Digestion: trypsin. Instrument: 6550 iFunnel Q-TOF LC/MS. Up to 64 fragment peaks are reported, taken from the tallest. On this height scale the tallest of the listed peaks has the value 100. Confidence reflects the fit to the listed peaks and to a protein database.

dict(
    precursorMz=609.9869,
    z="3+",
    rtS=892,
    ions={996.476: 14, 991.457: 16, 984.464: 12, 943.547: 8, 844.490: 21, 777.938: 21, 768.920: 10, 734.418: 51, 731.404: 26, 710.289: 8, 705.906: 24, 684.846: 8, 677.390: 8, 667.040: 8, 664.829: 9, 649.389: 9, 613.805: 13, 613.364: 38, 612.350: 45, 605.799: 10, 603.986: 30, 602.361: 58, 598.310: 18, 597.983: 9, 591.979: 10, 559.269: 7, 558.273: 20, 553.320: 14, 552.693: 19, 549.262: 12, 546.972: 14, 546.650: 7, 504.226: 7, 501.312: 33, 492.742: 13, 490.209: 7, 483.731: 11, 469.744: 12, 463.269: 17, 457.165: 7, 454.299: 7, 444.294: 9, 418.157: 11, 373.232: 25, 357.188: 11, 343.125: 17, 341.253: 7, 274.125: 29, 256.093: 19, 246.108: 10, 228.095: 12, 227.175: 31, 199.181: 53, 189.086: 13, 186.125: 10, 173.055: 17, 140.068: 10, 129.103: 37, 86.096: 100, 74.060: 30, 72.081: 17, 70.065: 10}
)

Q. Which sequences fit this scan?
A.
1. GDTSGGGGKPAVLETGAVVR, probability 0.99

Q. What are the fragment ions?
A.
immonium P: 70.065
immonium V: 72.081
immonium T: 74.060
immonium L/I: 86.096
b2: 173.055
int. GK: 186.125
int. TS: 189.086
a3: 246.108
b3-H2O: 256.093
b4-H2O: 343.125
b5: 418.157
y4: 444.294
b6-H2O: 457.165
y9-H2O 2+: 463.269
b12-H2O 2+: 483.731
b12 2+: 492.742
y5: 501.312
y6: 602.361
precursor-H2O 3+: 603.986
b14 2+: 613.805
y14 2+: 677.390
y15 2+: 705.906
y7: 731.404
y16 2+: 734.418
y17-H2O 2+: 768.920
y17 2+: 777.938
y8: 844.490
y9: 943.547
b12: 984.464

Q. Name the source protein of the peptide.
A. Elongation factor P (efp, G4T1W5), residues 144 to 163.

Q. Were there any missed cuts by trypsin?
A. None present.

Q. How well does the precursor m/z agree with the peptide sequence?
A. Against the calculated m/z of 609.9902, the error is -5.3 ppm.